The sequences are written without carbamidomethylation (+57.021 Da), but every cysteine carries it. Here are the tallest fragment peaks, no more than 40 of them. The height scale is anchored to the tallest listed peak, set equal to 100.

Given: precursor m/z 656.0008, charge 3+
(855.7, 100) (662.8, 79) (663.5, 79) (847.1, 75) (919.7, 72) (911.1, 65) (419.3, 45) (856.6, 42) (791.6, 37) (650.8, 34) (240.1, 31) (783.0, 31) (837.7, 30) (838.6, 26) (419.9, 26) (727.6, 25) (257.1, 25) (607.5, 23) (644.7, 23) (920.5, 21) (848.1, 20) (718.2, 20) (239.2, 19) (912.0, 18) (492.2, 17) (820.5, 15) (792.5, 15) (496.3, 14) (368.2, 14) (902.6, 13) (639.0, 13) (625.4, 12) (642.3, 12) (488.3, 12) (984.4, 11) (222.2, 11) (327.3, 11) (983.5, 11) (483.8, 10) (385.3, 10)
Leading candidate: KQQQEPTCEPSPKRPR (0.99)
Molecular formula: C81H136N28O27S | Monoisotopic mass: 1964.9850 Da | Precursor mass error: -2.3 ppm | Cleavages seen: 8 of 15 | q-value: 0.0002 | Source protein: High mobility group protein HMGI-C (Hmga2, P52927) | Observed mass: 1964.981 Da | Order not fixed by the main ion series: P6-C8, P10-S11, P12-R16
Peak annotations: b2-H2O+ (239.2), b2-NH3+ (240.1), b2+ (257.1), y5++ (327.3), b3-NH3+ (368.2), b3+ (385.3), y7++ (419.3), y8++ (483.8), b4-NH3+ (496.3), b5+ (642.3), y11++ (662.8), y12++ (727.6), y13++ (791.6), y7-NH3+ (820.5), y7+ (837.7), y14++ (855.7), y15++ (919.7)

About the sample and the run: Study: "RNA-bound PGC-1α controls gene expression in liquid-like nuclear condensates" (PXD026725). The sample analysed here came from Mus musculus. Peptides were generated by digestion with trypsin. MS2 resolution: low (0.5 m/z tolerance).